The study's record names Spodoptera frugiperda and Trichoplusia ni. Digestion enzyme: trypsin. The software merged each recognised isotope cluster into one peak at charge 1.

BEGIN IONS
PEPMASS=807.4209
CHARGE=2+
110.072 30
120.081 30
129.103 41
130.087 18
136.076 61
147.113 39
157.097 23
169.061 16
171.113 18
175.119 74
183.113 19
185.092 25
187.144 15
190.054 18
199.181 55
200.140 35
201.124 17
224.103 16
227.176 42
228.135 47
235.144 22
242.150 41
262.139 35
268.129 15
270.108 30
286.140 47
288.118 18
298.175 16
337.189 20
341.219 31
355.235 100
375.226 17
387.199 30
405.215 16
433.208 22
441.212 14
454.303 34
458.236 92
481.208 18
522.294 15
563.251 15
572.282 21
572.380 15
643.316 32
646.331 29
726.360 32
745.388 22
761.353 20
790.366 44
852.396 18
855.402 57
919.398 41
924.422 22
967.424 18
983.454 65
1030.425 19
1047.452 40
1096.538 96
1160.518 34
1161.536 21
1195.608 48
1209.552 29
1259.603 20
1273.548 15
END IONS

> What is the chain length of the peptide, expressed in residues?
Peptide length = 14 residues.

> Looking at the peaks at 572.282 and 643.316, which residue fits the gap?
The two peaks differ by 71.034; this matches alanine (A), residue mass 71.037.

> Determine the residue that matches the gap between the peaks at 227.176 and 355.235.
The difference is 128.059, which corresponds to glutamine (Q), residue mass 128.059.

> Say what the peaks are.
mz,ion
175.119,y(1) +R
458.236,y(4) +PGE
572.282,y(5) +N
643.316,y(6) +A
919.398,y(8) +EM(+15.99)
1047.452,y(9) +Q
1259.603,y(11) +VL
227.176,b(2) +LL
355.235,b(3) +Q
454.303,b(4) +V
441.212,y(4)-NH3
855.402,y(8)-CH4SO
983.454,y(9)-CH4SO
1030.425,y(9)-NH3
1096.538,y(10)-CH4SO
1195.608,y(11)-CH4SO
199.181,a(2)
341.219,internal LQV

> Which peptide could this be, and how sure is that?
LLQVLQEM(+15.99)ANPGER, probability 0.99